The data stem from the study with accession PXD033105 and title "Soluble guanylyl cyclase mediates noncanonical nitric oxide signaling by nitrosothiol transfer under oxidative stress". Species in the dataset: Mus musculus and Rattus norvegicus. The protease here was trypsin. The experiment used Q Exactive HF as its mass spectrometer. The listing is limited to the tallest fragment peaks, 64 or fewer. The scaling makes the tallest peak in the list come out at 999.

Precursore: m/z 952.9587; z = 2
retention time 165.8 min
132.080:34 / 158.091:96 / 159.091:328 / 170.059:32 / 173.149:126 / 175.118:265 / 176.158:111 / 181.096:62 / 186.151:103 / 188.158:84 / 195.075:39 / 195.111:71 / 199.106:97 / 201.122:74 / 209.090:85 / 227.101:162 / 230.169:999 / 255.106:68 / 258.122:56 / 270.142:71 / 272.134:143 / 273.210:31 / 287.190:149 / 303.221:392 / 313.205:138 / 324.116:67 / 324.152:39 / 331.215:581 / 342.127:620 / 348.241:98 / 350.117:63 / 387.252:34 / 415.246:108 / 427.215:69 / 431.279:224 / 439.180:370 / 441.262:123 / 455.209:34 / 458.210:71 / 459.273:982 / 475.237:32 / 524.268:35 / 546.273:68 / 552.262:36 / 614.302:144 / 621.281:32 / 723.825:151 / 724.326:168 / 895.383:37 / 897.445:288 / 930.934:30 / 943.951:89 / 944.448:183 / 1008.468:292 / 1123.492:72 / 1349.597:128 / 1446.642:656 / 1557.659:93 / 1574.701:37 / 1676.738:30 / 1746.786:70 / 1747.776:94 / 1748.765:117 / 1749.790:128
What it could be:
* [TMT6plex]-TQPPEDISC[Methylthio]IAWNR	99%
Mods: a TMT 6/10/11-plex tag on the N-terminus and methylthio (MMTS) blocking on C9
Theoretical neutral mass: 1903.9123 Da
Error: -5.0 ppm
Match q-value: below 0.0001
Observed mass: 1903.903 Da
Order not fixed by the main ion series: P4-E5, S8-I10, W12-N13
Peaks accounted for:
ion	m/z
y1-NH3	158.091
W immonium	159.091
y1	175.118
internal PP	195.111
internal PE-CO	199.106
internal IS	201.122
internal PE-H2O	209.090
internal PE	227.101
whole tag	230.169
internal AW	258.122
y2-NH3	272.134
a1	303.221
internal PED-H2O	324.116
internal PPE	324.152
b1	331.215
internal PED	342.127
internal ISC[Methylthio]	350.117
a2	431.279
internal PPED	439.180
b2-H2O	441.262
internal PEDI	455.209
y3-NH3	458.210
b2	459.273
y3	475.237
y4	546.273
internal PPEDI	552.262
y12^2	723.825
y12^2 M+1	724.326
y7	895.383
b6	897.445
precursor-H2O^2	943.951
precursor-NH3^2	944.448
y8	1008.468
y9	1123.492
y11	1349.597
y12	1446.642
y13-NH3	1557.659
y13	1574.701